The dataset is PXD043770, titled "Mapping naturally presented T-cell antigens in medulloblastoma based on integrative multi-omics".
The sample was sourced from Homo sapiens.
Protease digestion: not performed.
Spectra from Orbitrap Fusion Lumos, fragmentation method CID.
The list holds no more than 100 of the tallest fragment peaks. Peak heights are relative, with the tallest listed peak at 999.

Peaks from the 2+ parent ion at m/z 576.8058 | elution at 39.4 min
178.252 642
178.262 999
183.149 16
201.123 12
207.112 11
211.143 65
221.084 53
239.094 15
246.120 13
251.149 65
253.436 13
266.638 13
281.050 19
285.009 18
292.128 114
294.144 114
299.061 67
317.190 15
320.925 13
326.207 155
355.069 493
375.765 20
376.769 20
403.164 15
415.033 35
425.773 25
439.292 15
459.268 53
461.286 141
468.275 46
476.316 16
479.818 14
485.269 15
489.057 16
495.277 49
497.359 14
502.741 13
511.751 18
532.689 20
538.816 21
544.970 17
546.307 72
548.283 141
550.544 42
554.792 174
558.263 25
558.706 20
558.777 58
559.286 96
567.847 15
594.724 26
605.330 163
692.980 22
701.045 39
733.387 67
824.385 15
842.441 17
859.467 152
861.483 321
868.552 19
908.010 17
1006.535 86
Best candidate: YQKQPTIFQ
Reliability: 0.99
Mods: none
Elemental formula: C54H81N13O15
Calculated monoisotopic mass: 1151.5975 Da
Intensity explained: 24%
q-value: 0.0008
Stretches of unproven order: P5-I7
Explained peaks:
b2+ 292.128
y2+ 294.144
y8++ 495.277
b4+ 548.283
y5+ 605.330
y6+ 733.387
b7-NH3+ 842.441
b7+ 859.467
y7+ 861.483
b8+ 1006.535